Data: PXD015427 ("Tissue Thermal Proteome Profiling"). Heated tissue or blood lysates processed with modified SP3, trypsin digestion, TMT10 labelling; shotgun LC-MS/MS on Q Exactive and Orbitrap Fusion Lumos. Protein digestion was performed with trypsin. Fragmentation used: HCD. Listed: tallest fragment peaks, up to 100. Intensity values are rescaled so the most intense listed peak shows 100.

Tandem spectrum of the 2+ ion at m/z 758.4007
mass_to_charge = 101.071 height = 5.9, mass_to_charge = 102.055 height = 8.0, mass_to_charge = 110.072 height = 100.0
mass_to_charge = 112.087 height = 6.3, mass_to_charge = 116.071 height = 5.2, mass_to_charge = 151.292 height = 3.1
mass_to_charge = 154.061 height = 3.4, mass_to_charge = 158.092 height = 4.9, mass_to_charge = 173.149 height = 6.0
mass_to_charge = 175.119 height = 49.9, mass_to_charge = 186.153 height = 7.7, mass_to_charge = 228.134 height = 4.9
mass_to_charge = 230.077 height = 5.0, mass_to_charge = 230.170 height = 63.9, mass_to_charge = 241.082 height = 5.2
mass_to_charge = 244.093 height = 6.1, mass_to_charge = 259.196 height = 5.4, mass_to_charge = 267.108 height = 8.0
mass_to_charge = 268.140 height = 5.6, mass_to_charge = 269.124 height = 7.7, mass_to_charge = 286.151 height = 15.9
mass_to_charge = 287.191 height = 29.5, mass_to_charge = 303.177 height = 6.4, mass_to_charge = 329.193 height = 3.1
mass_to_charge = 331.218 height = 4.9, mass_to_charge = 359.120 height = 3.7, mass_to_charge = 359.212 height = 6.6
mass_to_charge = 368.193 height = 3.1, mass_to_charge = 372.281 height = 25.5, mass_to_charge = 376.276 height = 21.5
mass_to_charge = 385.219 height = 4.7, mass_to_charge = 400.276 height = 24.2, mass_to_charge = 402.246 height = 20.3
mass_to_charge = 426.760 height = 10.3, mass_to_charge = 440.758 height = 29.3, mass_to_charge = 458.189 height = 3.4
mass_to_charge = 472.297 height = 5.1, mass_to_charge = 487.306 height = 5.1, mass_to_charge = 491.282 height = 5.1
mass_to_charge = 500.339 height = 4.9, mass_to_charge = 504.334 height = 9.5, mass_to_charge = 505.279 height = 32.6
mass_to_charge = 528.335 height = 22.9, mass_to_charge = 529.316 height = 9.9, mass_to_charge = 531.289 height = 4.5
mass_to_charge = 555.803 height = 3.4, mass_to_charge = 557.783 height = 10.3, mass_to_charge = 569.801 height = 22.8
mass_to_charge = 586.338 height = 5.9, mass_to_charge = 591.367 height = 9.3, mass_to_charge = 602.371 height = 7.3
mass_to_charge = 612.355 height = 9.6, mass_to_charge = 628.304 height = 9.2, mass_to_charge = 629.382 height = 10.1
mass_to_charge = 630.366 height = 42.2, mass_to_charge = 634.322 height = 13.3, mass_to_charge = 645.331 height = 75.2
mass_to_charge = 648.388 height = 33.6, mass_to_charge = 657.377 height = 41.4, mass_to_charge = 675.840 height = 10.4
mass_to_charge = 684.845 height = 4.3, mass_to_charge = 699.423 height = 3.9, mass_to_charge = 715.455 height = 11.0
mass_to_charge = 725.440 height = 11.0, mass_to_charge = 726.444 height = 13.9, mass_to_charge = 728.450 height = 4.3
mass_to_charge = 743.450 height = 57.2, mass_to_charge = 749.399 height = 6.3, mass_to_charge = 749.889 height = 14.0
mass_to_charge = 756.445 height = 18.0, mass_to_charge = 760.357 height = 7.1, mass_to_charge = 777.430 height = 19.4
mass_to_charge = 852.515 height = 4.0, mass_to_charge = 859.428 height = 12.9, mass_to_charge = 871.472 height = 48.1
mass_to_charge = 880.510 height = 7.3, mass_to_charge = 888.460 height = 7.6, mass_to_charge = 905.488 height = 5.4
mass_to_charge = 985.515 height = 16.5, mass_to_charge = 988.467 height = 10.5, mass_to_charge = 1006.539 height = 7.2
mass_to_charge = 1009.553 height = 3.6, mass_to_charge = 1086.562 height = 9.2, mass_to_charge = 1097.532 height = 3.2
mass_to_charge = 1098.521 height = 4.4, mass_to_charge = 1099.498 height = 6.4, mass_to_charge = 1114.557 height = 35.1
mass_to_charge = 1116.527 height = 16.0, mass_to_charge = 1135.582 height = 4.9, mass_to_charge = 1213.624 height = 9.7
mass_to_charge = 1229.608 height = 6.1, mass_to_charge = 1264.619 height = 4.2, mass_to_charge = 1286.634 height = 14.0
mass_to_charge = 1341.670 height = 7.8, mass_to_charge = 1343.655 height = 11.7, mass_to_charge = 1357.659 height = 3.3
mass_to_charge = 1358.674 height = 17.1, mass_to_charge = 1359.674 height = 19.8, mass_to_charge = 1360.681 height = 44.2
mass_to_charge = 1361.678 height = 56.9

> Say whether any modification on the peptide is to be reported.
Yes, it is modified: a TMT 6/10/11-plex tag on the N-terminus.

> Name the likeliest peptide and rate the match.
- (+229.16)-GIQEVDNEVQR | 99%

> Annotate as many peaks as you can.
175.119 y1 +R | 303.177 y2 +Q | 402.246 y3 +V | 531.289 y4 +E | 645.331 y5 +N | 760.357 y6 +D | 859.428 y7 +V | 988.467 y8 +E | 1116.527 y9 +Q | 1229.608 y10 +I | 287.191 b1 +(+229.16)-G | 400.276 b2 +I | 528.335 b3 +Q | 657.377 b4 +E | 756.445 b5 +V | 871.472 b6 +D | 985.515 b7 +N | 1114.557 b8 +E | 1213.624 b9 +V | 158.092 y1-NH3 | 286.151 y2-NH3 | 385.219 y3-NH3 | 628.304 y5-NH3 | 1098.521 y9-H2O | 1099.498 y9-NH3 | 1097.532 b8-NH3 | 259.196 a1 | 372.281 a2 | 500.339 a3 | 629.382 a4 | 728.450 a5 | 1086.562 a8 | 749.399 p-H2O++ | 749.889 p-NH3++ | 359.120 internal-DNE | 458.189 internal-EVDN | 101.071 imm(Q) | 102.055 imm(E) | 112.087 imm(R-NH3) | 230.170 whole tag

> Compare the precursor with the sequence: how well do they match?
Error -1.5 ppm vs. calculated m/z 758.4019.

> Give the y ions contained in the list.
y1, y2, y3, y4, y5, y6, y7, y8, y9 and y10.

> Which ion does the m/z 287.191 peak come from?
Identity of m/z 287.191: b1 - the first residue (G), charge 1+.